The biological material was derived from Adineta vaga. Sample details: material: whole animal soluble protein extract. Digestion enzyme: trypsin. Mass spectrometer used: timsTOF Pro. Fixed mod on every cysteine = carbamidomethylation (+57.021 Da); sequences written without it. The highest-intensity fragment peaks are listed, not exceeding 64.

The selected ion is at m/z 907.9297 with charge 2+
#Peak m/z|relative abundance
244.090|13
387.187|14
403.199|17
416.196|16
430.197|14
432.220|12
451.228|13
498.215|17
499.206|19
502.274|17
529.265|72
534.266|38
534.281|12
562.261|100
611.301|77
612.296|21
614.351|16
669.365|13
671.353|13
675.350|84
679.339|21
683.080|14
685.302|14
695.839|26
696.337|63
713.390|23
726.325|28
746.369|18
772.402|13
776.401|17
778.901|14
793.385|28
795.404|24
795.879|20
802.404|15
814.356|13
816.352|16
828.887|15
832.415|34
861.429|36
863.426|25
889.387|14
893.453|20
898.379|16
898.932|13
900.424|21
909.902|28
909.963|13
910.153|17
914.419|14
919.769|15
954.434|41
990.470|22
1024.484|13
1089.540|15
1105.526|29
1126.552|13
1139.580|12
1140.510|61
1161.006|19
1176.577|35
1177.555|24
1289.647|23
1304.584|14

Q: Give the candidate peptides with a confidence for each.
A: [-17.0265]-QDVVHLWEVDIYCR
Estimated confidence: very strong, 99%
Runners-up: -

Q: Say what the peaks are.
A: 498.215 (y3); 611.301 (y4); 726.325 (y5); 954.434 (y7); 1140.510 (y8); 695.839 (y10 2+); 562.261 (b5); 675.350 (b6); 861.429 (b7); 990.470 (b8); 1089.540 (b9); 534.266 (a5); 898.932 (parent-H2O 2+); 451.228 (int DVVH)